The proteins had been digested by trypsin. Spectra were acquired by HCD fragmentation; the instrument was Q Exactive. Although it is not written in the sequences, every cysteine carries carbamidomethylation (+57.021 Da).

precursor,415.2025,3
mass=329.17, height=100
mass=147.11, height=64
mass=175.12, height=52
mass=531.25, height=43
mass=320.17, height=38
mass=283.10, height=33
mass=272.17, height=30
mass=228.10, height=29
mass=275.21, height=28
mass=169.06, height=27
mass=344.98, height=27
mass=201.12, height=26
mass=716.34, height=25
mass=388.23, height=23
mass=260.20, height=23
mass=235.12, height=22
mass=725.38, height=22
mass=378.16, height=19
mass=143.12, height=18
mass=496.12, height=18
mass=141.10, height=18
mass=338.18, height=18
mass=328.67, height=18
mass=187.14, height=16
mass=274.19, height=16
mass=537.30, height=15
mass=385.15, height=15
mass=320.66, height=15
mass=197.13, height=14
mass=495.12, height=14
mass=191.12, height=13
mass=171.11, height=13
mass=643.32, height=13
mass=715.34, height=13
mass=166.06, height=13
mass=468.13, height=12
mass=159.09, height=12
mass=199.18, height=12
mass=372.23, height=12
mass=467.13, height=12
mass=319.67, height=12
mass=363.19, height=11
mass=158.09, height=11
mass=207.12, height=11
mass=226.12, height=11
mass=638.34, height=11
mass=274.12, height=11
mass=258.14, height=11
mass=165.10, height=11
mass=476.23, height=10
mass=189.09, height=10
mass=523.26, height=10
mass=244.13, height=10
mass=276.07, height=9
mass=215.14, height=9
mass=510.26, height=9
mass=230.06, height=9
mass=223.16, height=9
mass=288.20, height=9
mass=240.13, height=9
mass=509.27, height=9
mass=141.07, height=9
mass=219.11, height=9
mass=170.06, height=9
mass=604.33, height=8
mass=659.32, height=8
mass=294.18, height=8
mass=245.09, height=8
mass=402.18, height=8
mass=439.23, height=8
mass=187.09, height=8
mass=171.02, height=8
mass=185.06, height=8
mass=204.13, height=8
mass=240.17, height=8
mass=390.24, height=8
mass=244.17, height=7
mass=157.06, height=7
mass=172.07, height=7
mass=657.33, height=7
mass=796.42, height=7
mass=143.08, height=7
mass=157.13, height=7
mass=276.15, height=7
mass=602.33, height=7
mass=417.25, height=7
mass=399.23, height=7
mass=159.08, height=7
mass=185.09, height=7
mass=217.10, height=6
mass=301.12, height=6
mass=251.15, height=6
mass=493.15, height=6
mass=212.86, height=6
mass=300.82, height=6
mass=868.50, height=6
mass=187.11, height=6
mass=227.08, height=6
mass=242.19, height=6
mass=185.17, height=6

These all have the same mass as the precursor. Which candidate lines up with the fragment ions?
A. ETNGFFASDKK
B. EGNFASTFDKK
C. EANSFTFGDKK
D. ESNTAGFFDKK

B (EGNFASTFDKK).

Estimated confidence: high
Peak identities: 147.11 y1, 275.21 y2, 390.24 y3, 537.30 y4, 638.34 y5, 725.38 y6, 363.19 y6++, 796.42 y7, 301.12 b3, 372.23 y3-H2O, 187.11 y3-NH3++, 169.06 b2-H2O, 283.10 b3-H2O, 159.08 a2